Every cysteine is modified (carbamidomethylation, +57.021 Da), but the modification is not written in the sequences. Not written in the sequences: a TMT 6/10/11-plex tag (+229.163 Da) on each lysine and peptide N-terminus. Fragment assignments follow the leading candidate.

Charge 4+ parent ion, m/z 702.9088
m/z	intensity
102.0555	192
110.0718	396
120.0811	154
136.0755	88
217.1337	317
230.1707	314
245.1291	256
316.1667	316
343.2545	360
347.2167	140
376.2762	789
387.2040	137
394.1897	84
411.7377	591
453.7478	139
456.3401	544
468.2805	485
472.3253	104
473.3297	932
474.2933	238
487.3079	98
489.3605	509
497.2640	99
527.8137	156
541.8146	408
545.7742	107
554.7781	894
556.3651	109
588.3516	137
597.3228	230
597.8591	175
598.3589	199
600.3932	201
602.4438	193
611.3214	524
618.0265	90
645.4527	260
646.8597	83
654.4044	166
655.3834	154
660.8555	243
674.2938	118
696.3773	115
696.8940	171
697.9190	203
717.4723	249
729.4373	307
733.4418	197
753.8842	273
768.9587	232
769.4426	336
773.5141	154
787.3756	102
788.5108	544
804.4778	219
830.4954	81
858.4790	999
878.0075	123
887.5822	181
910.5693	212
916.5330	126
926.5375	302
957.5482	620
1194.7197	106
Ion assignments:
376.28,y(1)
489.36,y(2)
645.45,y(4)
773.51,y(5)
910.57,y(6)
1194.72,y(9)
597.86,y(9)^2
654.40,y(10)^2
697.92,y(11)^2
733.44,y(12)^2
768.96,y(13)^2
804.48,y(14)^2
878.01,y(15)^2
926.54,y(16)^2
618.03,y(16)^3
487.31,b(3)
600.39,b(4)
729.44,b(5)
858.48,b(6)
957.55,b(7)
316.17,PFA internal
387.20,PFAA internal
102.06,immonium E
110.07,immonium H
120.08,immonium F
230.17,whole tag
598.36,y(9)^2 M+1
Best hit: VASLEEVPFAAASIGQVHQGVLK
Probability correct: 0.99
Modified residues: only the fixed ones | Share of listed intensity explained: 44% | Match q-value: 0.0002 | Observed mass: 2807.606 Da | Order not fixed by the main ion series: V1-S3, G15-V17, G20-V21
Further peaks fit a co-eluting peptide: DVPIDHSDLVADLLK, charge 3, m/z 703.41; its peaks: y(3) 602.44, y(4) 717.47, y(5) 788.51, y(6) 887.58

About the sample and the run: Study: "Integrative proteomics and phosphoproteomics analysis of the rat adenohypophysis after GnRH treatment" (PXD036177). The biological material was derived from Rattus norvegicus. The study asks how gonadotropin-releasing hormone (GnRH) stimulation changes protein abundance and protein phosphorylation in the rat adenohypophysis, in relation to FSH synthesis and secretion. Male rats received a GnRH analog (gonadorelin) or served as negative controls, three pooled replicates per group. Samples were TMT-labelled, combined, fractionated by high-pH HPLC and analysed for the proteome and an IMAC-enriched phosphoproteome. Sample conditions: material: adenohypophysis; multiplexed conditions: negative control and GnRH (gonadorelin) treated. The peptides result from digestion with trypsin. Spectra from Q Exactive HF, fragmentation method HCD.